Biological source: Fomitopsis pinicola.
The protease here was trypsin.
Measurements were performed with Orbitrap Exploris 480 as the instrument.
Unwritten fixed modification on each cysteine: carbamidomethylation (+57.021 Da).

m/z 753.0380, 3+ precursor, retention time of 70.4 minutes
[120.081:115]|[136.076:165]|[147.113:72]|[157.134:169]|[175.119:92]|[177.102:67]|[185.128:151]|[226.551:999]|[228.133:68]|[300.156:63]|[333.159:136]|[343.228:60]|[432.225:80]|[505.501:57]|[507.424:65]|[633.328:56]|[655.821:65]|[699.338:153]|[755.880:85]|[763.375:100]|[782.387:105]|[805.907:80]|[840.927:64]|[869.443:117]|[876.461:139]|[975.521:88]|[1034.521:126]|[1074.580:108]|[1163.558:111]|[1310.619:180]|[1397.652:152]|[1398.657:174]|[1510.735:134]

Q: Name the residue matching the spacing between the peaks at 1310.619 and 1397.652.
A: The gap amounts to 87.033; the matching residue is serine (S) at residue mass 87.032.

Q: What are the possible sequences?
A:
* IADGYGAVLSFETGDKELSER | near certain

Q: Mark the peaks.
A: y11 = 1310.619; y12 M+1 = 1398.657; a2 = 157.134; imm. Y = 136.076; y12++ = 699.338; y12 = 1397.652; b2 = 185.128; y13 = 1510.735; y9 = 1034.521; y16++ = 869.443; imm. F = 120.081; y10 = 1163.558; y1 = 175.119; y13++ = 755.880; int GAV = 228.133; y11++ = 655.821; y15++ = 840.927; b3 = 300.156; y5 = 633.328

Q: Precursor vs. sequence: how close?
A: The calculated m/z equals 753.0376; accordingly, the error equals +0.5 ppm.